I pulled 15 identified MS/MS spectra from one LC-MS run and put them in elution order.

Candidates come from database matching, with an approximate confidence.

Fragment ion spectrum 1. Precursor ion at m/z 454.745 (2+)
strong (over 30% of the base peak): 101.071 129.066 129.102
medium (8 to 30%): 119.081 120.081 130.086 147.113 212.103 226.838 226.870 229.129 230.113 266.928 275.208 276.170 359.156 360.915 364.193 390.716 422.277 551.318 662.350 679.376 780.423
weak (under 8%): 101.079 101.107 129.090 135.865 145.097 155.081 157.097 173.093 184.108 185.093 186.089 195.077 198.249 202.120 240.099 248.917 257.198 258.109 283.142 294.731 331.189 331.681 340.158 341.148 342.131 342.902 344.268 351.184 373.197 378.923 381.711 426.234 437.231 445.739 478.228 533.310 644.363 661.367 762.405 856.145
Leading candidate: GATQEFKK
Confidence: 0.99
Next best: none found
Monoisotopic mass: 907.4763 Da
Matched peaks: {"y1": 147.11, "y2": 275.21, "y3": 422.28, "y4": 551.32, "y5": 679.38, "y6": 780.42, "y6^2": 390.72, "y7^2": 426.23, "b2": 129.07, "b3": 230.11, "y1-18": 129.10, "y1-17": 130.09, "y2-18": 257.20, "y4-18": 533.31, "y5-18": 661.37, "y5-17": 662.35, "y5-18^2": 331.19, "y5-17^2": 331.68, "y6-18^2": 381.71, "b3-18": 212.10, "b4-18": 340.16, "b4-17": 341.15, "a2": 101.07, "a3": 202.12, "parent-18^2": 445.74, "int AT-28": 145.10, "int AT-18": 155.08, "int AT": 173.09, "int QE-18": 240.10, "int QE": 258.11, "int FK": 276.17, "int TQE": 359.16, "imm K": 101.11, "imm F": 120.08}

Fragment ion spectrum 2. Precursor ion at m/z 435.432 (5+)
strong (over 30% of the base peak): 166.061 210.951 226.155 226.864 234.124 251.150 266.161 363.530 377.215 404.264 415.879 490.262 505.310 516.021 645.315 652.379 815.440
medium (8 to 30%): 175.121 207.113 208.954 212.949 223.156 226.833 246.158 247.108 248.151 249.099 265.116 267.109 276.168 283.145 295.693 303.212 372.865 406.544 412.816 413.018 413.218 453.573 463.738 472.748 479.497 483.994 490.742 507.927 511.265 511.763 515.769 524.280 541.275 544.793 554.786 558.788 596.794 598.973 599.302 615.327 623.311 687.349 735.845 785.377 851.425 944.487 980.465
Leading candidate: IHKPKVC(+57.02)TQHEYFTTRK
Confidence: 0.99
Next best: none found
Monoisotopic mass: 2172.1262 Da
Matched peaks: {"y2": 303.21, "y3": 404.26, "y4": 505.31, "y5": 652.38, "y6": 815.44, "y7": 944.49, "y7^2": 472.75, "y8^2": 541.28, "y11^2": 735.85, "y12^2": 785.38, "y14^3": 598.97, "y16^3": 687.35, "y16^5": 412.82, "b2": 251.15, "b10^2": 615.33, "b11^3": 453.57, "b12^3": 507.93, "y7-18^2": 463.74, "y9-17^2": 596.79, "a2": 223.16, "y16^5 isotope": 413.02, "y16^5 2nd isotope": 413.22}

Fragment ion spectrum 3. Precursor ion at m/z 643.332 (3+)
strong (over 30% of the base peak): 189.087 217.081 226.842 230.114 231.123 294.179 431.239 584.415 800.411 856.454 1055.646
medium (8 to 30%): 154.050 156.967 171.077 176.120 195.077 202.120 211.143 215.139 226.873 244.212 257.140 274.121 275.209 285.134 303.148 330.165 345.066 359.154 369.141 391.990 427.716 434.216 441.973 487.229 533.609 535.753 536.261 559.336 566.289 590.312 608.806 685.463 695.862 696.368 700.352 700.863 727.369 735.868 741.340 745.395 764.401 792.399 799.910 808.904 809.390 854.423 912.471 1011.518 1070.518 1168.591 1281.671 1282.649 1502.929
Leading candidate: SEIAHRFNDLGEKHFK
Confidence: 0.99
Next best: none found
Monoisotopic mass: 1926.9700 Da
Matched peaks: {"y2": 294.18, "y3": 431.24, "y4": 559.34, "y6": 745.40, "y11^2": 695.86, "y12^2": 764.40, "y13^2": 799.91, "y13^3": 533.61, "y14^2": 856.45, "b2": 217.08, "b3": 330.17, "b9^2": 535.75, "y10-18^2": 608.81, "y15-17^2": 912.47, "b14-18^2": 808.90, "b14-17^2": 809.39, "a2": 189.09, "y11^2 isotope": 696.37, "y13^2 isotope": 800.41}

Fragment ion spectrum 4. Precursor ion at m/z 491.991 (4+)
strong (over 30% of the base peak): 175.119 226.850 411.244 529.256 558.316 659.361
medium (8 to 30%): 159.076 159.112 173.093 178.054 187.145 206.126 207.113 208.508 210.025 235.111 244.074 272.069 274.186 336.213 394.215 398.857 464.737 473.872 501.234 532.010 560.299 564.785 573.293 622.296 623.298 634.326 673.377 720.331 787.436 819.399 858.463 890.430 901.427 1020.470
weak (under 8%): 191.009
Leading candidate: QC(+57.02)STSRLLEAC(+57.02)TFHRV
Confidence: 0.90
Next best: none found
Monoisotopic mass: 1963.9357 Da
Matched peaks: {"y2": 274.19, "y3": 411.24, "y3^2": 206.13, "y4": 558.32, "y5": 659.36, "y6": 819.40, "y7": 890.43, "y3-17": 394.22, "y8-18^2": 501.23, "b2-17": 272.07, "b8-18^2": 464.74, "b9-18^2": 529.26}

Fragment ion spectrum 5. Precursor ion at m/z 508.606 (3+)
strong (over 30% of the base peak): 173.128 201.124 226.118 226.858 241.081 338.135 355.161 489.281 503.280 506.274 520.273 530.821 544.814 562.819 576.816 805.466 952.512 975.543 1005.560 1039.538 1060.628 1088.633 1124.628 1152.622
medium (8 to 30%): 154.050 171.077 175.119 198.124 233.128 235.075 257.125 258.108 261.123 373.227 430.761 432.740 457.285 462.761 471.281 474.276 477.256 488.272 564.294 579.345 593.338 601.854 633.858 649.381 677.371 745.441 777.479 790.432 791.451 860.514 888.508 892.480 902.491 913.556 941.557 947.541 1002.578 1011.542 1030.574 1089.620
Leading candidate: ISM(+15.99)KIRPYFPQQ
Confidence: 0.90
Next best: none found
Monoisotopic mass: 1522.7966 Da
Matched peaks: {"b2": 201.12, "b6": 745.44, "b6^2": 373.23, "b8": 1005.56, "b8^2": 503.28, "b9": 1152.62, "b9^2": 576.82, "y2-18": 257.13, "y2-17": 258.11, "y3-17": 355.16, "b8-64": 941.56, "b9-64": 1088.63, "a2": 173.13, "a9": 1124.63}

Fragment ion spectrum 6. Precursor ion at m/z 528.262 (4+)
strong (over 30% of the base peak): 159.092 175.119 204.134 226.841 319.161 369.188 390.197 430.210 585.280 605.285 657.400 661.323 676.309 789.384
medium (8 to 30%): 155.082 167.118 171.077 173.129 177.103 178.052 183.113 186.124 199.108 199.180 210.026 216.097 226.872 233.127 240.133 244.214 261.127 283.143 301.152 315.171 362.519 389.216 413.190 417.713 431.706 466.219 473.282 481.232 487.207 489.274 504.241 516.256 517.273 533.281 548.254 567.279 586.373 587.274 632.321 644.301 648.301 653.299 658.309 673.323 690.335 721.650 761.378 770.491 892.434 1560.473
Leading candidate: KWDPYKQGFGNIATNADGK
Confidence: 0.90
Next best: none found
Monoisotopic mass: 2109.0280 Da
Matched peaks: {"y2": 204.13, "y3": 319.16, "y4": 390.20, "y5": 504.24, "y6": 605.29, "b3": 430.21, "b5": 690.34, "b11^2": 661.32, "y2-18": 186.12, "y3-18": 301.15, "y5-17": 487.21, "y6-18": 587.27, "y7-18": 658.31, "b3-17": 413.19, "b9-17^2": 567.28, "int PYK": 389.22, "int PYKQ": 517.27, "imm W": 159.09}

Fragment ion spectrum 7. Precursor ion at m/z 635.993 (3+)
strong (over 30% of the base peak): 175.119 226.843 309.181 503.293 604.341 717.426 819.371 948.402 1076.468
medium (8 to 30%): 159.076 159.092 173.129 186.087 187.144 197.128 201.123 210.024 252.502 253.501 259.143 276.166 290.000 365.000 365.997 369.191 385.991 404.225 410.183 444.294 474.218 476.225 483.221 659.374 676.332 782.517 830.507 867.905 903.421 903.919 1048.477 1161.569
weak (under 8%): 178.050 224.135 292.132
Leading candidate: MSTREVDEQLLTVQTR
Confidence: 0.99
Next best: none found
Monoisotopic mass: 1904.9626 Da
Matched peaks: {"y1": 175.12, "y2": 276.17, "y3": 404.23, "y4": 503.29, "y5": 604.34, "y6": 717.43, "y7": 830.51, "b4": 476.23, "b7": 819.37, "b7^2": 410.18, "b8": 948.40, "b9": 1076.47, "y2-17": 259.14, "a3": 292.13, "a9": 1048.48, "int TV-28": 173.13, "int TV": 201.12}

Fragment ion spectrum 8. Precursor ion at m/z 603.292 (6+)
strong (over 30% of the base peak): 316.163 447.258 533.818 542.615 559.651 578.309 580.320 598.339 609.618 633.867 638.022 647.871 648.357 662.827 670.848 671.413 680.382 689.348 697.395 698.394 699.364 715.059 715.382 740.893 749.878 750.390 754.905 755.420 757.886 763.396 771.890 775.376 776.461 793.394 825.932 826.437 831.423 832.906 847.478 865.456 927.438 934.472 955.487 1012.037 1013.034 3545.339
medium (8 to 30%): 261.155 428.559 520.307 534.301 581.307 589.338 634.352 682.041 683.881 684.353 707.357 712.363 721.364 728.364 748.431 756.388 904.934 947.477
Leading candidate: LSVDRNRWQQGTTFTC(+57.02)GVMHEALHNHYTQK
Confidence: 0.90
Next best: none found
Monoisotopic mass: 3613.7055 Da
Matched peaks: {"y7": 927.44, "y11^2": 689.35, "y14^2": 832.91, "b9^2": 578.31, "b10^3": 428.56, "b11^2": 670.85, "b12^2": 721.36, "b13^2": 771.89, "b12-18^2": 712.36}

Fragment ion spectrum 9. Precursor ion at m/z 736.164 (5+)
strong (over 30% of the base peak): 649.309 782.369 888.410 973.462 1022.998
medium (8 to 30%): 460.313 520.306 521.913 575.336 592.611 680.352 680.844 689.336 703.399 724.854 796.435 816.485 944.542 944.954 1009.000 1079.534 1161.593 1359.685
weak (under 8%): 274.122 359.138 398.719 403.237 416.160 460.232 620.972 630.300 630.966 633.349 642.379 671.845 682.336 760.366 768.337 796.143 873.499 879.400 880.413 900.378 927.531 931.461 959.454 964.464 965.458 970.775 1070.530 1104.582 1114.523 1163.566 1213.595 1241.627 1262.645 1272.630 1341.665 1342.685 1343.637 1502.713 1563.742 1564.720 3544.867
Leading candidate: VERKAPDAGGC(+57.02)VHADPDLGVLC(+57.02)PTGC(+57.02)QLQDTLVK
Confidence: 0.99
Next best: none found
Monoisotopic mass: 3675.7807 Da
Matched peaks: {"y4": 460.31, "y5": 575.34, "y6": 703.40, "y7": 816.49, "y8": 944.54, "y9": 1104.58, "y10": 1161.59, "y11": 1262.65, "y12": 1359.69, "y12^2": 680.35, "y13^2": 760.37, "y18^2": 1009.00, "b7": 796.44, "b7^2": 398.72, "b13^2": 689.34, "b14^2": 724.85, "b15": 1563.74, "b15^2": 782.37, "b15^3": 521.91, "b17^2": 888.41, "b17^3": 592.61, "b18^2": 944.95, "b18^3": 630.30, "b19^2": 973.46, "b19^3": 649.31, "b20^2": 1023.00, "b20^3": 682.34, "b21^2": 1079.53, "y8-17": 927.53, "y12-18": 1341.67, "y12-17": 1342.69, "y12-17^2": 671.85, "y13-17": 1502.71, "b17-18^2": 879.40, "b19-18^2": 964.46, "b21-18^2": 1070.53, "int LC(+57.02)": 274.12, "int C(+57.02)PT": 359.14, "int C(+57.02)PTG": 416.16}

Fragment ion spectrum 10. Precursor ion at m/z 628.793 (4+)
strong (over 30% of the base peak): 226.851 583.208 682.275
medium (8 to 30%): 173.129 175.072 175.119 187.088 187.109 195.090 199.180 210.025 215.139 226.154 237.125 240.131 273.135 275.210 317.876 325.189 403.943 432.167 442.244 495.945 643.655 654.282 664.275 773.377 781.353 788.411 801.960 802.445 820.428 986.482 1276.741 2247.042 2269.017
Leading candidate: HGTDDGVVWMNWKGSWYSMKK
Confidence: 0.90
Next best: none found
Monoisotopic mass: 2511.1464 Da
Matched peaks: {"y2": 275.21, "y8": 986.48, "y12^2": 773.38, "b2": 195.09, "b6": 583.21, "b7": 682.28, "b8": 781.35, "b7-18": 664.28, "int GVVW": 442.24}

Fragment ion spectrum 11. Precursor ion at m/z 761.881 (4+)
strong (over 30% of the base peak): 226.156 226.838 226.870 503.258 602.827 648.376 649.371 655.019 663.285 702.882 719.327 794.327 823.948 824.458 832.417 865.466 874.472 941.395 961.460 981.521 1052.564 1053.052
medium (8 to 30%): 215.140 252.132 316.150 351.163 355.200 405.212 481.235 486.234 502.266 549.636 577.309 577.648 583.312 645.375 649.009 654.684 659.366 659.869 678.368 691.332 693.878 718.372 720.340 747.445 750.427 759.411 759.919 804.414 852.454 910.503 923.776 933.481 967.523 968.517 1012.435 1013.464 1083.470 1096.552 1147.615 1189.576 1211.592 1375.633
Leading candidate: RLEKELGSPHGISLETVDAAFMC(+57.02)PGSSR
Confidence: 0.90
Next best: none found
Monoisotopic mass: 3043.4855 Da
Matched peaks: {"y5": 503.26, "y5^2": 252.13, "y6": 663.29, "y7": 794.33, "y8": 941.40, "y9": 1012.44, "y10": 1083.47, "b10": 1147.62, "b11^2": 602.83, "b12^2": 659.37, "b13^2": 702.88, "b15^2": 823.95, "b15^3": 549.64, "b16^2": 874.47, "b16^3": 583.31, "b18^2": 981.52, "b18^3": 654.68, "b19^3": 678.37, "b20^2": 1052.56, "y5-17": 486.23, "b13-18^2": 693.88, "b14-18^2": 750.43, "b16-18^2": 865.47, "int TVD": 316.15, "int LGSP": 355.20, "b18^3 isotope": 655.02, "b12^2 isotope": 659.87}

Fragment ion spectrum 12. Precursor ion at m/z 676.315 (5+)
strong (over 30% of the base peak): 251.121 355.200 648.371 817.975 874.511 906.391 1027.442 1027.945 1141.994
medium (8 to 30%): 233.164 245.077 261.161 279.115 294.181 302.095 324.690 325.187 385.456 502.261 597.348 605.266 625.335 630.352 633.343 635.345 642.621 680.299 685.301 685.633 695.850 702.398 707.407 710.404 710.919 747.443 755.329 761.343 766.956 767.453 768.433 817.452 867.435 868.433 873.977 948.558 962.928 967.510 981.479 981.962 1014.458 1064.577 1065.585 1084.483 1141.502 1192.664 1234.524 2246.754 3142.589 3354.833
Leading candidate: C(+57.02)C(+57.02)TDSLAERRPC(+57.02)FSALELDEGYVPKEFK
Confidence: 0.90
Next best: none found
Monoisotopic mass: 3376.5526 Da
Matched peaks: {"y2": 294.18, "y5": 648.37, "y5^2": 324.69, "y6": 747.44, "y8": 967.51, "b15^2": 906.39, "b16^2": 962.93, "b17^2": 1027.44, "b17^3": 685.30, "b19^2": 1141.50, "b19^3": 761.34, "b21^2": 1234.52, "y5-18": 630.35, "int PKE": 355.20, "b17^3 isotope": 685.63, "b17^2 isotope": 1027.95, "b19^2 isotope": 1141.99}

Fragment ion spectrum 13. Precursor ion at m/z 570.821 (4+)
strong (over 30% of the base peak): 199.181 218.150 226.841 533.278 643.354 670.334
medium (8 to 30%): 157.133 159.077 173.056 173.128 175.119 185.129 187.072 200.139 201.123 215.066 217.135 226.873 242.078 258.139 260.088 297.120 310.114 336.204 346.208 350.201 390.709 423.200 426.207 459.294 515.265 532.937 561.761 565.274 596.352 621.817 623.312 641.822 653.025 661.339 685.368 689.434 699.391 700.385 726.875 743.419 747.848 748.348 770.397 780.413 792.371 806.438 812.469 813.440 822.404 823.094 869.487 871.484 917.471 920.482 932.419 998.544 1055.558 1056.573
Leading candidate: IIPFNRIAIGEGQQFHLGAAK
Confidence: 0.99
Next best: none found
Monoisotopic mass: 2279.2539 Da
Matched peaks: {"y2": 218.15, "y4": 346.21, "y5": 459.29, "y6": 596.35, "y7": 743.42, "y8": 871.48, "y10": 1056.57, "y12^2": 621.82, "y18^3": 653.03, "y19^3": 685.37, "y2-18": 200.14, "y2-17": 201.12, "a2": 199.18, "int PFNRIA": 699.39}

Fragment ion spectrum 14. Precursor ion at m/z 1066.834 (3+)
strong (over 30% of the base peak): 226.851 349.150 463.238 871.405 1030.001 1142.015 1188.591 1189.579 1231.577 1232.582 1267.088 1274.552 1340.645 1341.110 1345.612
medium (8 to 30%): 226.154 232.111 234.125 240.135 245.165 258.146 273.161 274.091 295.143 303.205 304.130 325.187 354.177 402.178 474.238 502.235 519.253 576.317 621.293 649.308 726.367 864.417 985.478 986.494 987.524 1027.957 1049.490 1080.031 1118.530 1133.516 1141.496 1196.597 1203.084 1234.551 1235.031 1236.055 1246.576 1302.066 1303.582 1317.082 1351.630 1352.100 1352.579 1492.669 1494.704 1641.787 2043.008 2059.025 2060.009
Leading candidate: AVSNFFAGSC(+57.02)VPC(+57.02)ADRTAVPNLC(+57.02)QLC(+57.02)VGK
Confidence: 0.90
Next best: none found
Monoisotopic mass: 3197.4879 Da
Matched peaks: {"y3": 303.21, "y4": 463.24, "y5": 576.32, "y7": 864.42, "y10": 1188.59, "y18": 2059.03, "y18^2": 1030.00, "y21^2": 1203.08, "y22^2": 1231.58, "y23^2": 1267.09, "y24^2": 1340.65, "b3": 258.15, "b5": 519.25, "b3-18": 240.14, "b4-18": 354.18, "b5-17": 502.24, "b6-17": 649.31, "b24-17^2": 1303.58, "int PNL": 325.19, "int SNF": 349.15, "int PNLC(+57.02)QL": 726.37}

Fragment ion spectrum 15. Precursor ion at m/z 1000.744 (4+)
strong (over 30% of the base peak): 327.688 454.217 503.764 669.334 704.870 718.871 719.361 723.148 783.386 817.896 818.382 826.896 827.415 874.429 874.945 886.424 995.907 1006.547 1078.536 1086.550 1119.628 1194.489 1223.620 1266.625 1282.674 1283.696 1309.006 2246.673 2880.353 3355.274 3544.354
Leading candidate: SVRNSVNELSHNVESISQSSSSNFQYITALKEMWK
Confidence: 0.90
Next best: none found
Monoisotopic mass: 3998.9432 Da
Matched peaks: {"y8": 1006.55, "y8^2": 503.76, "y9": 1119.63, "y10": 1282.67, "b8": 886.42, "b10": 1086.55, "b11": 1223.62, "b12^2": 669.33, "b13^2": 718.87, "b14^2": 783.39, "b15^2": 826.90, "y13-18^2": 827.42, "b15-18^2": 817.90, "b15-17^2": 818.38, "b16-18^2": 874.43, "b16-17^2": 874.95}

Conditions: The analysed material came from Equus caballus. The study examines systemic proteome changes in early equine pregnancy by comparing blood plasma from pregnant and non-pregnant Thoroughbred mares at day 14 after ovulation. Plasma results were aligned with proteomes of uterine fluid (histotroph) and conceptus yolk sac fluid from 14-day pregnant mares. Plasma lysed in Na2CO3 with inhibitors, sonicated, urea/thiourea denatured, reduced (DTT), alkylated (iodoacetamide), Lys-C/trypsin digested, lipids precipitated with formic acid, desalted; processed in batches of 12; LC-MS/MS on Orbitrap (Exactive Plus / Exploris 480). Experimental condition: health: non-pregnant; time: day 14 post-ovulation. The protease here was trypsin. Fragmentation: HCD.